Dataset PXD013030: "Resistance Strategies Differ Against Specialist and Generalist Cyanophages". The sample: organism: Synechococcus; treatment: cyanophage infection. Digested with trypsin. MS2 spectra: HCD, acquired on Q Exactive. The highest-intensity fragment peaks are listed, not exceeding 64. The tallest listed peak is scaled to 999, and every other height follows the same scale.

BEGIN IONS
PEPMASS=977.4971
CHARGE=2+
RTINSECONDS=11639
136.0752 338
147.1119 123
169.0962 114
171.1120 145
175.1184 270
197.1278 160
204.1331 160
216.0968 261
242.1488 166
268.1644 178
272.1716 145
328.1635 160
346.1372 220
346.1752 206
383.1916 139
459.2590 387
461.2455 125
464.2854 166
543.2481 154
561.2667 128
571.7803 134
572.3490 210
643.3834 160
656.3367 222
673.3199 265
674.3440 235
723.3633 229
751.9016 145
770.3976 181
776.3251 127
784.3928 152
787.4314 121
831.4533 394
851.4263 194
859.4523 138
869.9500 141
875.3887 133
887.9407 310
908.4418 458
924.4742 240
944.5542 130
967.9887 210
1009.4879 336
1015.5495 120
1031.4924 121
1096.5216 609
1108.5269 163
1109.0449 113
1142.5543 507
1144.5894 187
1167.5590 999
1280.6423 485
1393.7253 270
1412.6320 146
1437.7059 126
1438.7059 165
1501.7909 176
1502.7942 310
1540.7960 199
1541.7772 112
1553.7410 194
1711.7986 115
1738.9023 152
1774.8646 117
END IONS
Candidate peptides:
- SQPTFLIASTGGAGSDFLK(+57.02) (0.70)
Measured neutral mass: 1952.980 Da
Interpreted peaks:
204.13 → y1
216.10 → b2
328.16 → internal-PTF-H2O
346.18 → internal-PTF
459.26 → internal-PTFL
464.29 → y3
543.25 → b5-H2O
561.27 → b5
656.34 → b6-H2O
674.34 → b6
723.36 → y6
770.40 → b7-NH3
787.43 → b7
851.43 → y8
869.95 → y17++
908.44 → y9
1009.49 → y10
1096.52 → y11
1167.56 → y12
1280.64 → y13
1393.73 → y14
1540.80 → y15
1738.90 → y17